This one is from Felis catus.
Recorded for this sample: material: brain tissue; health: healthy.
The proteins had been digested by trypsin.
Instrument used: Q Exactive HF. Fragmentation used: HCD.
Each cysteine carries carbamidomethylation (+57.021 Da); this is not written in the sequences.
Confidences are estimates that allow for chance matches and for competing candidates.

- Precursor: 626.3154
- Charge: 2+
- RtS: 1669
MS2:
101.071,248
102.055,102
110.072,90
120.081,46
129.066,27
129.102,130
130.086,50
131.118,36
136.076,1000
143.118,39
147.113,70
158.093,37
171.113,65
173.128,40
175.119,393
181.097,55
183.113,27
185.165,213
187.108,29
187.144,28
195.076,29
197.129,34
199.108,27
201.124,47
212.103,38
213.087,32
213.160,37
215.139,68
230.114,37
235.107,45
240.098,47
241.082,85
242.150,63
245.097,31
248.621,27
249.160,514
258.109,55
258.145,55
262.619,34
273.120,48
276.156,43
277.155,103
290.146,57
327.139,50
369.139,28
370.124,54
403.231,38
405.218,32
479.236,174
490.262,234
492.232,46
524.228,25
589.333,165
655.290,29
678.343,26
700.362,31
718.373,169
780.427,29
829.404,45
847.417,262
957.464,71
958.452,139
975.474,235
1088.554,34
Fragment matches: Imm-Q = 101.071; Imm-E = 102.055; Imm-Y = 136.076; y1-NH3 = 158.093; internal-SI-CO = 173.128; y1 = 175.119; internal-SI-H2O = 183.113; internal-VS = 187.108; internal-SI = 201.124; internal-QE-CO = 230.114; internal-QE-H2O = 240.098; internal-LQ = 242.150; a2 = 249.160; internal-QE = 258.109; y2-NH3 = 273.120; b2 = 277.155; y2 = 290.146; y3 = 403.231; y8-H2O++ = 479.236; y4 = 490.262; y5 = 589.333; y6-H2O = 700.362; y6 = 718.373; y7-H2O = 829.404; y7 = 847.417; y8-H2O = 957.464; y8-NH3 = 958.452; y8 = 975.474; y9 = 1088.554
Likeliest peptide: YLQEEVSIDR (confidence 99%)
Error: +1.6 ppm; Matched intensity: 72%; Source protein: Septin-type G domain-containing protein (SEPTIN9, A0ABI8A1R4); Location: 458-467; Measured neutral mass: 1250.616 Da